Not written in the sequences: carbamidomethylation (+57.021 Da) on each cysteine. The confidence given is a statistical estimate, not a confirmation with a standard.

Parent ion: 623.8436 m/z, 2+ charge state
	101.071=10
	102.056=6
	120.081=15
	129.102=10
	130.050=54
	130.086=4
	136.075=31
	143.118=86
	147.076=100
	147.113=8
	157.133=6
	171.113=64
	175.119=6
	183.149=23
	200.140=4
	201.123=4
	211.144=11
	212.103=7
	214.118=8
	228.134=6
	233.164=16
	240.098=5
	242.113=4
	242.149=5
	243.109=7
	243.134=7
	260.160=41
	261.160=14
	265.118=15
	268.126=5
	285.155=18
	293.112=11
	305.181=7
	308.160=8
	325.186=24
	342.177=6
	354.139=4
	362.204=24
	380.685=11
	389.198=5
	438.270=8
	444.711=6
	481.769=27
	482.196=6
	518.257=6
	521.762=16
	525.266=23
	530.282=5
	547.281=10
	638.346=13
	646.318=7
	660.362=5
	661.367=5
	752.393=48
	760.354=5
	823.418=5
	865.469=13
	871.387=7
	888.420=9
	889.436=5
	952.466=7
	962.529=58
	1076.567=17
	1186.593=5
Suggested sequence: AVNPINLYGGTK
Confidence: very strong
Chemical formula: C56H91N15O17; Calculated monoisotopic mass: 1245.6717 Da; Precursor mass error: +0.7 ppm; Explained intensity: 54%; Backbone bonds with an ion: 9 of 11; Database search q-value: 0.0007; Observed mass: 1245.673 Da
Labelled peaks:
| m/z | ion |
|---|---|
| 129.102 | y1-H2O |
| 130.086 | y1-NH3 |
| 136.075 | Imm-Y |
| 143.118 | a2 |
| 147.113 | y1 |
| 171.113 | b2 |
| 183.149 | int(PI-CO) |
| 200.140 | int(IN-CO) |
| 211.144 | int(PI) |
| 212.103 | int(NP) |
| 214.118 | int(VN) |
| 228.134 | int(IN) |
| 268.126 | b3-NH3 |
| 285.155 | b3 |
| 305.181 | y3 |
| 325.186 | int(NPI) |
| 362.204 | y4 |
| 438.270 | int(PINL) |
| 481.769 | y9(2+) |
| 525.266 | y5 |
| 530.282 | y10-NH3(2+) |
| 638.346 | y6 |
| 752.393 | y7 |
| 865.469 | y8 |
| 962.529 | y9 |
| 1076.567 | y10 |

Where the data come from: Peptides were produced with trypsin as the protease. Tandem mass spectra were obtained on Q Exactive HF by means of HCD fragmentation.